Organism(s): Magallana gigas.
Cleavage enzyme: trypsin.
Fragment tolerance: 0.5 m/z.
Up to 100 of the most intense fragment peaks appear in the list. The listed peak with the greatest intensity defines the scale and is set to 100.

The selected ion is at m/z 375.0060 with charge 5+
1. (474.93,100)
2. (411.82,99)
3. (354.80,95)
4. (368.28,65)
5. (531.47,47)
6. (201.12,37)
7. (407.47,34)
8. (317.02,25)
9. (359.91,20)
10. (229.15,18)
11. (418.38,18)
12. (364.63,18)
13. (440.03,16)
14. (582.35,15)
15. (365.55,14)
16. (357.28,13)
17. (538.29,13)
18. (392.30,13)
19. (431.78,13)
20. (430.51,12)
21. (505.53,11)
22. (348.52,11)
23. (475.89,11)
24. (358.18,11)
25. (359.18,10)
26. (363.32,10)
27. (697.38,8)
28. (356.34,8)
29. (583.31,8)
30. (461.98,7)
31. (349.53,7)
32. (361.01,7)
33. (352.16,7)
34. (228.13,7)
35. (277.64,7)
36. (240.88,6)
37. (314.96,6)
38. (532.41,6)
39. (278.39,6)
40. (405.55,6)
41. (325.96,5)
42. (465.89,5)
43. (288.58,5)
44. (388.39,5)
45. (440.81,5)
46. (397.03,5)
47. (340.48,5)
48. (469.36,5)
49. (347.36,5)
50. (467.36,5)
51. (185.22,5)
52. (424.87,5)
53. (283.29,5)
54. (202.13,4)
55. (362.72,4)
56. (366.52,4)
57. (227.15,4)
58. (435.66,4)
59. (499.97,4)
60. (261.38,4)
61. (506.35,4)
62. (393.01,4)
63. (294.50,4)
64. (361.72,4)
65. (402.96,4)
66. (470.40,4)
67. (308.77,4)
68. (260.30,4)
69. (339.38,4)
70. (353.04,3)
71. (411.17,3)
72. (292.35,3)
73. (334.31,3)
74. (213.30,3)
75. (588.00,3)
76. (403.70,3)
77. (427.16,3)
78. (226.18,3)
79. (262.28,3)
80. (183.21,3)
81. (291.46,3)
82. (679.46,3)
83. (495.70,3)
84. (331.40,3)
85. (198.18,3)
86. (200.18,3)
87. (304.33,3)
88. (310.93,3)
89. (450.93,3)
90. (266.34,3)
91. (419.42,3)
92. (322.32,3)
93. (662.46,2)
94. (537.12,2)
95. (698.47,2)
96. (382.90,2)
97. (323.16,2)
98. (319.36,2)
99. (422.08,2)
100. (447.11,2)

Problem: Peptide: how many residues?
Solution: It contains 16 residues.

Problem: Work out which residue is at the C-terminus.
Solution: K, that is, lysine.

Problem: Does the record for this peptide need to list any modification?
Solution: No.

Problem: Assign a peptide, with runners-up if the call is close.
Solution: DLKPENILLDHEGHIK
Posterior probability: 0.99

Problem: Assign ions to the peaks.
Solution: y8++ (474.93), y9+++ (354.80), y9++ (531.47), a2 (201.12), y8+++ (317.02), b2 (229.15), y7++ (418.38), b3 (357.28), y10+++ (392.30), y11+++ or b11+++ (430.51), b6 (697.38), y2 (260.30), b6 isotope (698.47)

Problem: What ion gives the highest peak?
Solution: The peak at m/z 474.93 belongs to y8++, i.e. the last 8 residues (LDHEGHIK), charge 2+.

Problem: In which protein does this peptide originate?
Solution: Ribosomal protein S6 kinase (A0A8W8J9Q4), residues 183 to 198; number of other genes with the same peptide: 1.

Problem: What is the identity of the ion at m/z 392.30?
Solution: m/z 392.30 is due to y10+++, that is, the last 10 residues (ILLDHEGHIK), charge 3+.

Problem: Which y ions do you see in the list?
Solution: y2, y7, y8, y9 and y10.